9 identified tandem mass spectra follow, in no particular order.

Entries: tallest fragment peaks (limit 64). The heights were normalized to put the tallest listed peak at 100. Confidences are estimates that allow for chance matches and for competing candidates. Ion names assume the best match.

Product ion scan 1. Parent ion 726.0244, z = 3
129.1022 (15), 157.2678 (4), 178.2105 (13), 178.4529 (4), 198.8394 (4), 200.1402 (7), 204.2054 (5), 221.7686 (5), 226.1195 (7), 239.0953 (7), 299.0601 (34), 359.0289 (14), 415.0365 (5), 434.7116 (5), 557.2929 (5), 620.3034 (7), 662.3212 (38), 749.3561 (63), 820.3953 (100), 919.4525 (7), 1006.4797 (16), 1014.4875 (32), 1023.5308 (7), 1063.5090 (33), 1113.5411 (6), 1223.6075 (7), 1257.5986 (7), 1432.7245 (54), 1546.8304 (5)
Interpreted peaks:
662.32: y6
749.36: y7
820.40: y8
919.45: y9
1006.48: y10
1063.51: y11
1014.49: b10
1113.54: b11
1257.60: b13
434.71: b9-H2O++
620.30: b13-H2O++
Ranking:
#1 KSPTADQGTQVGSVASGSSQQR, probability 90%
Matched intensity: 61%; Bonds covered: 7 of 21

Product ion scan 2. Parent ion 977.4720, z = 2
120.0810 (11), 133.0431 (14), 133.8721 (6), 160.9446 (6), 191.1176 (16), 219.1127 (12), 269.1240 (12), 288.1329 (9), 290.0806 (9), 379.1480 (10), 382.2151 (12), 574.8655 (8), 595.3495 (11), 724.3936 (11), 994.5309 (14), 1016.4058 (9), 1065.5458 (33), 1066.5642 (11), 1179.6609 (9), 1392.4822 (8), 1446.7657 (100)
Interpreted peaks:
595.35: y5
994.53: y9
1065.55: y10
1446.77: y14
219.11: b2
379.15: b3
191.12: a2
269.12: internal-PGN
290.08: internal-C(+57.02)E
120.08: immonium F
133.04: immonium C(cam)
Ranking:
#1 AFC(+57.02)EPGNIAENGVLSFTK, probability 90%
Matched intensity: 73%; Bonds covered: 6 of 17

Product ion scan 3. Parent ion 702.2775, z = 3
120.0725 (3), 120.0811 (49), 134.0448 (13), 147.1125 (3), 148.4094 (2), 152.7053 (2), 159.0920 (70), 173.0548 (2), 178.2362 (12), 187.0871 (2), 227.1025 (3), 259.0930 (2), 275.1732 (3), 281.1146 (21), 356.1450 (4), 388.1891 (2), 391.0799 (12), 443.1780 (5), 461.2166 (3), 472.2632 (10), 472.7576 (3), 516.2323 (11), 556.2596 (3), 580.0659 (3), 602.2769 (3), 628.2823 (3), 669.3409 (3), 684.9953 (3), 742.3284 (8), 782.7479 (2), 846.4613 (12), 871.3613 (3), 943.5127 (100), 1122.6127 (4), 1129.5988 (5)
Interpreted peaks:
134.04: y1
281.11: y2
516.23: b4
742.33: b6
356.15: internal-EEP
443.18: internal-PEES
120.08: immonium F
Ranking:
#1 KEEEPEESDDDM(+15.99)GFGLFD, probability 90%
Matched intensity: 28%; Bonds covered: 4 of 17

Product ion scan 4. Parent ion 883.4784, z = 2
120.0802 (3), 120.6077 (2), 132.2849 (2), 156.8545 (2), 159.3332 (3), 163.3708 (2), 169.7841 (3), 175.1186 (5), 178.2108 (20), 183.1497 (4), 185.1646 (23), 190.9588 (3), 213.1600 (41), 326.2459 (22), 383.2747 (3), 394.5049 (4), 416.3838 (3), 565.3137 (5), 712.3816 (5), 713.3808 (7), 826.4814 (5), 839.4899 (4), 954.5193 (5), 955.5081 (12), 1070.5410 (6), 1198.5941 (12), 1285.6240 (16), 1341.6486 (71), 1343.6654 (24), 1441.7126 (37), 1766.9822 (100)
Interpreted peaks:
175.12: y1
565.31: y5
712.38: y6
954.52: y8
1341.65: y13
213.16: b2
326.25: b3
185.16: a2
120.08: immonium F
Ranking:
#1 VLLVGSGADELFGGYIR, probability 90%
Matched intensity: 39%; Bonds covered: 7 of 16

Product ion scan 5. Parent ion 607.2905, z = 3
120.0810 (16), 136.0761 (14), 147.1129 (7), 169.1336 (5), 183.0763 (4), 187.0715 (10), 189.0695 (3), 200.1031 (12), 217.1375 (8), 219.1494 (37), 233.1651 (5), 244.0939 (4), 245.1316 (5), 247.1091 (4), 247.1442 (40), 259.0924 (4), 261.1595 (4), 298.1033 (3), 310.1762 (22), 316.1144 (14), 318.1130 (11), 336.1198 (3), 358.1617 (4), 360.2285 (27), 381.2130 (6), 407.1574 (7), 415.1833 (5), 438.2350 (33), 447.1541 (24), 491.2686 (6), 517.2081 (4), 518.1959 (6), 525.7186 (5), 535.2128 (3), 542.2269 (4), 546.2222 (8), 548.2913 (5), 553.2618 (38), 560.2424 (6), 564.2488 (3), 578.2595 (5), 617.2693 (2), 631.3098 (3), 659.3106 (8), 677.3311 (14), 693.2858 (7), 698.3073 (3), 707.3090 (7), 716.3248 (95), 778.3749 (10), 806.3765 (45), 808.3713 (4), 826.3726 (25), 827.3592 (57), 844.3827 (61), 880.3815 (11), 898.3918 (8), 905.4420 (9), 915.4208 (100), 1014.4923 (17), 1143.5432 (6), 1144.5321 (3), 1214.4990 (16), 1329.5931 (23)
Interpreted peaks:
147.11: y1
310.18: y2
381.21: y3
438.24: y4
553.26: y5
716.32: y6
844.38: y7
915.42: y8
1014.49: y9
1329.59: y12
247.14: b2
360.23: b3
491.27: b4
548.29: b5
677.33: b6
806.38: b7
905.44: b8
826.37: y7-H2O
827.36: y7-NH3
898.39: y8-NH3
219.15: a2
187.07: internal-GE
189.07: internal-MG
200.10: internal-AQ
217.14: internal-IM-CO
233.17: internal-FI-CO
244.09: internal-DGA
245.13: internal-IM
259.09: internal-EE
261.16: internal-FI
298.10: internal-GEE-H2O
316.11: internal-GEE
318.11: internal-MGE
336.12: internal-YDG
358.16: internal-EEV
407.16: internal-QYD
415.18: internal-GEEV
447.15: internal-MGEE
120.08: immonium F
136.08: immonium Y
Ranking:
#1 VFIMGEEVAQYDGAYK, probability 99%
Matched intensity: 86%; Bonds covered: 14 of 15

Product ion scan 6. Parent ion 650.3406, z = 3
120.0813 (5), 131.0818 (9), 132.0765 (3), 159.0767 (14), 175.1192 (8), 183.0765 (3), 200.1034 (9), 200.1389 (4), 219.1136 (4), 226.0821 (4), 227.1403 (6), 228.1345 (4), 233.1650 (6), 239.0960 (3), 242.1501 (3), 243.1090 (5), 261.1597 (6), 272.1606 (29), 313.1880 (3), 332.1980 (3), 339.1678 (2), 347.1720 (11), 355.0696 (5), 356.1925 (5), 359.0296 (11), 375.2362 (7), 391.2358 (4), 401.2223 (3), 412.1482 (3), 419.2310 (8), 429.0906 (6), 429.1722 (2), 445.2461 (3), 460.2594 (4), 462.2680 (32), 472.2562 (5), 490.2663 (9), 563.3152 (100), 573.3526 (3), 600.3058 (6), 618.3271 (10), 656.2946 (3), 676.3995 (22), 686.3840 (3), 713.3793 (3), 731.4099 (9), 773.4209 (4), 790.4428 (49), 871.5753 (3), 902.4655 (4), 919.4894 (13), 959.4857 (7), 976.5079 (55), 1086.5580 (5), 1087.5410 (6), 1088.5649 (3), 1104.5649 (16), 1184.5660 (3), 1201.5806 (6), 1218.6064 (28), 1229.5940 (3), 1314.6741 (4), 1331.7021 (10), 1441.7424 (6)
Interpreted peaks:
175.12: y1
375.24: y3
462.27: y4
563.32: y5
676.40: y6
790.44: y7
919.49: y8
976.51: y9
1104.56: y10
1218.61: y11
1331.70: y12
159.08: b2
272.16: b3
419.23: b4
490.27: b5
618.33: b6
731.41: b7
445.25: y4-NH3
773.42: y7-NH3
902.47: y8-NH3
959.49: y9-NH3
1086.56: y10-H2O
1087.54: y10-NH3
1201.58: y11-NH3
1314.67: y12-NH3
1441.74: y13-H2O
401.22: b4-H2O
472.26: b5-H2O
131.08: a2
391.24: a4
200.10: internal-AQ
200.14: internal-IN-CO
219.11: internal-FA
228.13: internal-IN
233.17: internal-LF-CO
242.15: internal-QI
243.11: internal-NQ
261.16: internal-LF
313.19: internal-AQI
332.20: internal-ALF
347.17: internal-FAQ
356.19: internal-QIN
429.17: internal-NQGE
460.26: internal-LFAQ
120.08: immonium F
Ranking:
#1 SALFAQINQGENITSSLR, probability 99%
Matched intensity: 88%; Bonds covered: 15 of 17

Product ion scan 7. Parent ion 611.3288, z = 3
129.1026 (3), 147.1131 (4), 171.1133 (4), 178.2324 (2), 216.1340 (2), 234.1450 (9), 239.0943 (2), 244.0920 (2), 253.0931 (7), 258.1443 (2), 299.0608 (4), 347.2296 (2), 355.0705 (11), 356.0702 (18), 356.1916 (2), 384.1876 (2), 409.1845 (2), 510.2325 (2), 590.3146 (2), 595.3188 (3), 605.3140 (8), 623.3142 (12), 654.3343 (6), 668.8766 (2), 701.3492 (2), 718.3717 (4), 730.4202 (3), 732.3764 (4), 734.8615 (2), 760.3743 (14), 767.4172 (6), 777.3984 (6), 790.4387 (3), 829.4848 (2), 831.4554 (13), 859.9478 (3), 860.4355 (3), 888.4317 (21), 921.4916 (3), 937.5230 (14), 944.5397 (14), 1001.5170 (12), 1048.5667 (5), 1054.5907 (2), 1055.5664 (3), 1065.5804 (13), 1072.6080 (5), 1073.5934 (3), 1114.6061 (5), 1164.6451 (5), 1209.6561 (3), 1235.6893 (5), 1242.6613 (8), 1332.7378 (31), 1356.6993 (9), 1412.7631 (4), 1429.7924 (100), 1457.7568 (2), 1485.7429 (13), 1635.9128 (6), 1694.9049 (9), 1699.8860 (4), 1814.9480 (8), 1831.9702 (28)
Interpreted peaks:
147.11: y1
234.15: y2
347.23: y3
590.31: y5
718.37: y6
831.46: y7
944.54: y8
1072.61: y9
1209.66: y10
790.44: y14++
1694.90: y15
253.09: b2
409.18: b4
510.23: b5
623.31: b6
760.37: b7
888.43: b8
1001.52: b9
1114.61: b10
1242.66: b11
1356.70: b12
1485.74: b13
129.10: y1-H2O
216.13: y2-H2O
701.35: y6-NH3
1054.59: y9-H2O
1055.57: y9-NH3
734.86: b13-NH3++
595.32: a6
732.38: a7
860.44: a8
1457.76: a13
1831.97: p
258.14: internal-GVT
356.19: internal-LQN
Ranking:
#1 HDGVTLHQLLQNEISK, probability 99%
Matched intensity: 45%; Bonds covered: 14 of 15

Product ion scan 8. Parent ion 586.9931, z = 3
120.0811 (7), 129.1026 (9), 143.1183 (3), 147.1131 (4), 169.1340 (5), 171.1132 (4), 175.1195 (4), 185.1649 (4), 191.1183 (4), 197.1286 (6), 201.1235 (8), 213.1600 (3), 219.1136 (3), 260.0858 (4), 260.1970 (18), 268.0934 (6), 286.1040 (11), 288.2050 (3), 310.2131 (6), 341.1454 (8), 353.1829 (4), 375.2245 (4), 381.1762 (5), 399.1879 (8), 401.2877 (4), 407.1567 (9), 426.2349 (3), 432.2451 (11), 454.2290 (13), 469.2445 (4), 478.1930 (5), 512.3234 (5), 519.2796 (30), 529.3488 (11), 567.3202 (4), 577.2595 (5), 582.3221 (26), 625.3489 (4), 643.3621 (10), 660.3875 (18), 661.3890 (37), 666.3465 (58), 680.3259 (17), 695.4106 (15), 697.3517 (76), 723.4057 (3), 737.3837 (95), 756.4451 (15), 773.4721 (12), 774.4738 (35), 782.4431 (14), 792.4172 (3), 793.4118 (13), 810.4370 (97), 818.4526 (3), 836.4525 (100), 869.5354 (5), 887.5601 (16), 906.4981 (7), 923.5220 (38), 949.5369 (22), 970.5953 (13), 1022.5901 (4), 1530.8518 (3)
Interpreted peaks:
147.11: y1
260.20: y2
375.22: y3
432.25: y4
519.28: y5
666.35: y6
737.38: y7
836.45: y8
949.54: y9
1530.85: y14
697.35: b6
810.44: b7
923.52: b8
1022.59: b9
129.10: y1-H2O
680.33: b6-NH3
793.41: b7-NH3
906.50: b8-NH3
201.12: a2
782.44: a7
143.12: internal-VA-CO
171.11: internal-VA
185.16: internal-LV-CO
191.12: internal-AF-CO
213.16: internal-LV
219.11: internal-AF
260.09: internal-SGD
341.15: internal-PEN
407.16: internal-FSGD
454.23: internal-PENI
469.24: internal-KPEN
120.08: immonium F
Ranking:
#1 DIKPENILVAFSGDLK, probability 99%
Matched intensity: 69%; Bonds covered: 11 of 15

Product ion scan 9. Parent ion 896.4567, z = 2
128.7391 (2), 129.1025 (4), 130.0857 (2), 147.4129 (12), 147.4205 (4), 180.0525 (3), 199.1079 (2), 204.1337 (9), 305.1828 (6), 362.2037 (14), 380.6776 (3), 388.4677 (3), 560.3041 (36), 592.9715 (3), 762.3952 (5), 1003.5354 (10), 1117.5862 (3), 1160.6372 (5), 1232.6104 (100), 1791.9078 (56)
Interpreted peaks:
204.13: y2
305.18: y3
362.20: y4
560.30: y6
762.40: b6
1003.54: b8
1117.59: b10
1232.61: b11
129.10: y1-H2O
130.09: y1-NH3
1791.91: p
199.11: internal-PT
Ranking:
#1 VIRDFMIQGGDPTGTGK, probability 90%
Matched intensity: 88%; Bonds covered: 7 of 16

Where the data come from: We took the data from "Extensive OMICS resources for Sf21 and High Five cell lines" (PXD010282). The study's record names Spodoptera frugiperda and Trichoplusia ni. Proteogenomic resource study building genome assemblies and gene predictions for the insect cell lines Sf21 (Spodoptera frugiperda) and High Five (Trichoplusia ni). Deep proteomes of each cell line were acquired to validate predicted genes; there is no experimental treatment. The sample was digested using trypsin. Fragment m/z values are singly charged equivalents where a charge could be assigned, and as recorded otherwise.